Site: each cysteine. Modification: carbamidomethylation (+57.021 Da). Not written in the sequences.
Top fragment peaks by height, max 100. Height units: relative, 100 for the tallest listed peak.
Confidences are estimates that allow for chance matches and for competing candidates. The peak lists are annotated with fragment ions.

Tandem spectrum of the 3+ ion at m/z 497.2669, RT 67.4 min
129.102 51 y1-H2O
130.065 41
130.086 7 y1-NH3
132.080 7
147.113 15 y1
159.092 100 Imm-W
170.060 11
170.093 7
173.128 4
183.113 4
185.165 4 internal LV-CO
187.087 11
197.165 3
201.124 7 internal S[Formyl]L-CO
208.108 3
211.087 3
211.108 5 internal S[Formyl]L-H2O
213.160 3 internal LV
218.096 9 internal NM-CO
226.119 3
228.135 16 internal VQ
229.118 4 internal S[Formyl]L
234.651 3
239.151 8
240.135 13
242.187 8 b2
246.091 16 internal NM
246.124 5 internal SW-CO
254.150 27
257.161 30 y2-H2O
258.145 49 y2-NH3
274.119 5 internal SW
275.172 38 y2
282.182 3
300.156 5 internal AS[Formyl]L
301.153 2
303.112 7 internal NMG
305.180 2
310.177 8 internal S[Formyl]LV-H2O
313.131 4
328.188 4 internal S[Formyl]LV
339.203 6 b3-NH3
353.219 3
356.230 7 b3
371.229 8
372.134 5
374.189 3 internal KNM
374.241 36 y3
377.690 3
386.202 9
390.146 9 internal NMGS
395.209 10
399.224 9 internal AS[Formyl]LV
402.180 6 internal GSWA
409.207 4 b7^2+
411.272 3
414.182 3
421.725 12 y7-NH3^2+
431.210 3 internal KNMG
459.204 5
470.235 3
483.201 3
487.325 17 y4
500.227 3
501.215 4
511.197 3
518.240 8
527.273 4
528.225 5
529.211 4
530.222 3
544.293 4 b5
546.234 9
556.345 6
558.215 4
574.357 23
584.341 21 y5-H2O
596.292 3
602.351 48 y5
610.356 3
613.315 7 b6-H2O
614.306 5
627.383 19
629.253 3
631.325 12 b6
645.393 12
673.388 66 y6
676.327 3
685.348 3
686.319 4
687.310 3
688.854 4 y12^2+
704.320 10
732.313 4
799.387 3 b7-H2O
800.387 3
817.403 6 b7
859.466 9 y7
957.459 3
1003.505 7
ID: IKNMGSWAS[Formyl]LVQK
Conf.: 0.90
Chemical formula: C66H108N18O19S; Share of listed intensity explained: 65%; Protein's organism: Homo sapiens; Measured neutral mass: 1488.779 Da

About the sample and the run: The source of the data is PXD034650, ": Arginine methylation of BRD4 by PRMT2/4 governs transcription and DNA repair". The sample was sourced from Homo sapiens. Myc-BRD4 immunoprecipitated from transfected HEK293T, SDS-PAGE band excised, in-gel trypsin digestion; nanoLC C18 (50 cm) 180 min gradient on Orbitrap Fusion Lumos, DDA with alternating HCD/ETD. Proteins were digested with trypsin. The spectra come from Orbitrap Fusion Lumos, and fragmentation was by HCD.